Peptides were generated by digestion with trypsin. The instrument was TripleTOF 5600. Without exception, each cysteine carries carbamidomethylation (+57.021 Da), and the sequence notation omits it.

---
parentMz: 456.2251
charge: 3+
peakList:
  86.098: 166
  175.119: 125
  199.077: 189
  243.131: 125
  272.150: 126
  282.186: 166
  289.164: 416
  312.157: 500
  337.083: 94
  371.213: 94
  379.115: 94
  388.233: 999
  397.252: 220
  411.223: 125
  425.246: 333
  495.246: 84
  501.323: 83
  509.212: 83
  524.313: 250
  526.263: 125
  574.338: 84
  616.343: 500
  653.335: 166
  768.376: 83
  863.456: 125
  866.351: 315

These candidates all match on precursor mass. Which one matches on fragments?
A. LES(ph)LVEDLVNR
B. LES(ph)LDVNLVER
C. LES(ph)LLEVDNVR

Answer A: LES(ph)LVEDLVNR. Per candidate, the matched b and y ions number 7 for A, 2 for B and 3 for C.

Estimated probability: 0.99
Peaks accounted for:
* 388.23 = y3
* 312.16 = b3-H3PO4
* 616.34 = y5
* 289.16 = y2
* 425.25 = b4-H3PO4
* 866.35 = b7
* 524.31 = b5-H3PO4
* 86.10 = imm. L/I
* 175.12 = y1
* 243.13 = b2
* 501.32 = y4
* 768.38 = b7-H3PO4